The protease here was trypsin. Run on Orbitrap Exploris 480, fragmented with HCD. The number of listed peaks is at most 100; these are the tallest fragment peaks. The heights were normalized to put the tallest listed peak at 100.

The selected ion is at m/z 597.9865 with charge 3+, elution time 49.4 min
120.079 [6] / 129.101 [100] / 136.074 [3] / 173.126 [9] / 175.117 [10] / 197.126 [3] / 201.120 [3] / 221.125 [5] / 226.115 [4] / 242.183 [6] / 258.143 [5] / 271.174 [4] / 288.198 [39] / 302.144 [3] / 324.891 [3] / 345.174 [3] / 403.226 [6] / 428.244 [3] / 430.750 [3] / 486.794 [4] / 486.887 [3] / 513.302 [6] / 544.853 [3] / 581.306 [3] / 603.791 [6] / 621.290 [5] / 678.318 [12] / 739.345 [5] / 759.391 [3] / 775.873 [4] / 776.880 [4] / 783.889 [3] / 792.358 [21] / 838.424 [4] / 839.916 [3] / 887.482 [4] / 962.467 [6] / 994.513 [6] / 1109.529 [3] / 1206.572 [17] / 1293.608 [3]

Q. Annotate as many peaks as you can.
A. 175.12 y1 +R, 288.20 y2 +L, 403.23 y3 +D, 621.29 y5 +SM, 678.32 y6 +G, 792.36 y7 +N, 962.47 y9 +GI, 1109.53 y10 +F, 1206.57 y11 +P, 603.79 y11²⁺, 775.87 y14²⁺ +TDK, 839.92 y15²⁺ +K, 242.18 b2 +IK, 887.48 b8, 271.17 y2-NH3, 302.14 y5-H2O²⁺, 345.17 KTD internal, 120.08 immonium F

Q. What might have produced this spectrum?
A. IKTDKPFGINGSMDLR (confidence 0.99)

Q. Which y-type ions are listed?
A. y1, y2, y3, y5, y6, y7, y9, y10, y11, y14 and y15.